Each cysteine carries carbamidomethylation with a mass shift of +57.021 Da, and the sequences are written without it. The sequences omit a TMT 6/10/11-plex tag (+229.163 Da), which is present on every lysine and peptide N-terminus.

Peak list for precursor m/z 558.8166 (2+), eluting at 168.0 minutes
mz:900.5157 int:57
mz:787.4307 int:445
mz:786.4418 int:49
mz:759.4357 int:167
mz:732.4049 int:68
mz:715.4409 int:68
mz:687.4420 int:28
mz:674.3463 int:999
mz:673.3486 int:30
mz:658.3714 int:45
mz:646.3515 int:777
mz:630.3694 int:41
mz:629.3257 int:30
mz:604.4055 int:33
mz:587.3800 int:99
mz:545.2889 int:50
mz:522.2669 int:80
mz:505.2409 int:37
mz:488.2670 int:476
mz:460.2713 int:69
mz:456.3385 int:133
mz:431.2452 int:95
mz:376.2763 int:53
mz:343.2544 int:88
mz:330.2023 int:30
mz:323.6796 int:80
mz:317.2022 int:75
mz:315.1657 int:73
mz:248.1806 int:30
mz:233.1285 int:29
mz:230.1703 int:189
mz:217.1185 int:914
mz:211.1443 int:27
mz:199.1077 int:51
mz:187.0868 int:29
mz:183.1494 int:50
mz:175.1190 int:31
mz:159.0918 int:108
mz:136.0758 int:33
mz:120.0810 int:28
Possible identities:
1. SNGWILPT, high, 99%
Modified residues: only the fixed ones
Molecular formula: C49[13C]4H82N11[15N]O14
Monoisotopic mass: 1115.6178 Da
Error: +0.8 ppm
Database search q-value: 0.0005
Precursor neutral mass: 1115.619 Da
Termini: one end was not made by the enzyme
Fragment annotation: W immonium at 159.0918, internal-LP-CO at 183.1494, y2-H2O at 199.1077, internal-LP at 211.1443, y2 at 217.1185, whole tag at 230.1703, b1 at 317.2022, y3 at 330.2023, b2 at 431.2452, a3 at 460.2713, b3 at 488.2670, a4 at 646.3515, b4 at 674.3463, a5 at 759.4357, b5 at 787.4307, b6 at 900.5157

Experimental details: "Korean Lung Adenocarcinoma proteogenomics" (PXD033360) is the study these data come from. Sampled organism(s): Homo sapiens. Recorded for this sample: material: lung tissue; clinical group: never-smoker lung adenocarcinoma without EGFR or ALK alteration; extract: tryptic peptides, high-pH reversed-phase fraction, global proteome; fraction: 8. Proteins were digested with trypsin. For these measurements the instrument was Q Exactive and fragmentation was done by HCD.